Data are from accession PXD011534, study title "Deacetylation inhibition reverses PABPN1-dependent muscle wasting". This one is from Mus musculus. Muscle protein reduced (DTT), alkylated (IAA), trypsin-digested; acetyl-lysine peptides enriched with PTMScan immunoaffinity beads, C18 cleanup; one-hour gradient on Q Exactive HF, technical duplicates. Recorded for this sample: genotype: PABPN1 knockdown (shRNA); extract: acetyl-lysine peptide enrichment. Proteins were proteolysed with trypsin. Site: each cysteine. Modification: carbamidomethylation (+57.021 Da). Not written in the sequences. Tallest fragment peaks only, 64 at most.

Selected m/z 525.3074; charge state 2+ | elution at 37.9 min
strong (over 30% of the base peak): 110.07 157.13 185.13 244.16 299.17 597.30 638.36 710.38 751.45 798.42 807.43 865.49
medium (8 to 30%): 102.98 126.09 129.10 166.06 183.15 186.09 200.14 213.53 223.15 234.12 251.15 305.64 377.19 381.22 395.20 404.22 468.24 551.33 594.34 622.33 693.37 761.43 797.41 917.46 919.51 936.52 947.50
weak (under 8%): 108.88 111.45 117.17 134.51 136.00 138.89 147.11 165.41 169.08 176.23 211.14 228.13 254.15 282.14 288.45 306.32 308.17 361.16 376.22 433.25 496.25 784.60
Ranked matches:
1. LANLSK(ac)HPK, 99%
PTMs: acetylation on K6
Molecular formula: C47H80N14O13
Error: -2.6 ppm
Share of listed intensity explained: 52%
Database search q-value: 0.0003
Protein: Creatine kinase M-type (Ckm, P07310)
Position in protein: 299-307
Residues the ladder does not order: none
What each peak is: Imm-H = 110.07; Imm-K(ac)-NH3 = 126.09; y1-H2O+ = 129.10; y1+ = 147.11; a2+ = 157.13; b2+ = 185.13; int(AN) = 186.09; int(NL-CO) = 200.14; int(NL) = 228.13; y2+ = 244.16; b3-NH3+ = 282.14; b3+ = 299.17; int(K(ac)H) = 308.17; y6++ = 376.22; int(SK(ac)H-H2O) = 377.19; y3+ = 381.22; int(SK(ac)H) = 395.20; y7++ = 433.25; y4+ = 551.33; y5+ = 638.36; y6+ = 751.45; y7+ = 865.49; y8-NH3+ = 919.51; y8+ = 936.52